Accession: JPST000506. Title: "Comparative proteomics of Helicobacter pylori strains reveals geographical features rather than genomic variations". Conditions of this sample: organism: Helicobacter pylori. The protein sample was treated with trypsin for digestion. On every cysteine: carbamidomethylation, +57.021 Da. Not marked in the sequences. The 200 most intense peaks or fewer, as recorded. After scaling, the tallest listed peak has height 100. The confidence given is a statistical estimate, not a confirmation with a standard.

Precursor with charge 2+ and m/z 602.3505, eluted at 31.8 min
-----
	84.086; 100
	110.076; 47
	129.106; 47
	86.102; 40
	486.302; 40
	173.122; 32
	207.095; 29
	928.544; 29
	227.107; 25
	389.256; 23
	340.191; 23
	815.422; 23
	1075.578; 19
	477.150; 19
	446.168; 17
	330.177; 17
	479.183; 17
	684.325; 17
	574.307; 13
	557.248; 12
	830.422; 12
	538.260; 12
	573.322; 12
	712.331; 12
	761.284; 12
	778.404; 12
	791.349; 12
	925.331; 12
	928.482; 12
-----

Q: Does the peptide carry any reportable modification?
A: No modifications to list.

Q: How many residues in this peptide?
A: 10 residues long.

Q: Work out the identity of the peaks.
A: 486.302 -> y4+ | 573.322 -> y5+ +S | 815.422 -> y7+ +LE | 928.544 -> y8+ +L | 1075.578 -> y9+ +F | 389.256 -> b3+ +KFL | 340.191 -> internal PEL

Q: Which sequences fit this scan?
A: KFLLESPELK (0.99)

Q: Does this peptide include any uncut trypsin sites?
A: Missed after K1; count 1.

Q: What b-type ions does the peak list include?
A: b3.

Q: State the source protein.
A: Acriflavin resistance protein (B0X41_04870, A0AB36KC38, Helicobacter pylori), residues 679 to 688 (other genes whose proteins hold it: 26).

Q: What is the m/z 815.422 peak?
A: The ion observed at m/z 815.422 is y7+. It represents the last 7 residues (LESPELK), charge 1+.